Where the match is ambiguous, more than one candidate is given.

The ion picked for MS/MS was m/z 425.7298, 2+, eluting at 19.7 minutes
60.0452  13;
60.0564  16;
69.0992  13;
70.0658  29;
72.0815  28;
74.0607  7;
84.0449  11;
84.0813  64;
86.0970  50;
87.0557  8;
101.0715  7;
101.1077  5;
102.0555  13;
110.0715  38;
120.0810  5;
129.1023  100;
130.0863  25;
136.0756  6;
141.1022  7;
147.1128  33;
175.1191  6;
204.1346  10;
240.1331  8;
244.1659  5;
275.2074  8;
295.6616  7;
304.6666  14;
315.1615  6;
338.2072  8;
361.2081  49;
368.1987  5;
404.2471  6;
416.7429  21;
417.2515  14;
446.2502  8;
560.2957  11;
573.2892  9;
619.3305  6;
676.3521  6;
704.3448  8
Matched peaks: immonium S 60.0452; immonium K-NH3 84.0813; immonium N 87.0557; immonium K 101.1077; immonium F 120.0810; y(1)-H2O 129.1023; y(1)-NH3 130.0863; y(1) 147.1128; y(2) 204.1346; b(6)-H2O^2 315.1615; b(4) 446.2502; b(5) 560.2957; a(7) 676.3521; b(7) 704.3448
Interpretation: RAAFNSGK (confidence 98%)
Chemical formula: C36H59N13O11 | Precursor mass error: -0.8 ppm | Intensity explained: 43% | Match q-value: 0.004 | Order not shown by the fragments: R1-F4

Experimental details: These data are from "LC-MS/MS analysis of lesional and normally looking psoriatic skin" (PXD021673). The sample under study is from Homo sapiens. The sample: material: healthy skin; clinical group: healthy volunteer. The sample was digested using trypsin. Setup: Q Exactive, HCD.